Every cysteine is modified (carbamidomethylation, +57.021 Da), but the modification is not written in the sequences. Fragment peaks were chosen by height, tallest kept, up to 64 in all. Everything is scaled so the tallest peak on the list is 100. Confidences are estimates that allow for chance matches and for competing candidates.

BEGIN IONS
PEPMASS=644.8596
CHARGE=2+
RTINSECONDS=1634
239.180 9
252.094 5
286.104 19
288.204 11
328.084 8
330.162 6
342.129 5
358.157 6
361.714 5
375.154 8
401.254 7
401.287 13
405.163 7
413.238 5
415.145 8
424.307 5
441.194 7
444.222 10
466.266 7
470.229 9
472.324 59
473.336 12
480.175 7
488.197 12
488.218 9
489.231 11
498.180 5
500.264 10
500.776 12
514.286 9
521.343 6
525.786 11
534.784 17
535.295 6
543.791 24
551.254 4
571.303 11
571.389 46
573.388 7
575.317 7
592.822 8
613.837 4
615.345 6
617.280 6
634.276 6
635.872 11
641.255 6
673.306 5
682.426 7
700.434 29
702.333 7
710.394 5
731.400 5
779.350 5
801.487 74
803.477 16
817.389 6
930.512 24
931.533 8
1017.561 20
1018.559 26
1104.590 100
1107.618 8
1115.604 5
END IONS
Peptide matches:
1. ALSSETEVALIR, probability 0.99
Precursor mass error: +0.9 ppm
Backbone bonds with an ion: 9 of 11
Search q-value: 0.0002
Order taken from the database: A1-L2, I11-R12
Matched peaks:
y2	288.204
y3	401.287
int(SSET)	405.163
int(EVAL)	413.238
b5-H2O	470.229
y4	472.324
y9-NH3++	500.776
y10-H2O++	543.791
y5	571.389
y6-H2O	682.426
y6	700.434
y7	801.487
b8	817.389
y8	930.512
y9	1017.561
y10	1104.590

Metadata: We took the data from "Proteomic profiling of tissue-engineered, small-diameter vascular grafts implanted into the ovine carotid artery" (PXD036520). The sample is from Ovis aries. Peptides were generated by digestion with trypsin. The instrument was timsTOF Pro.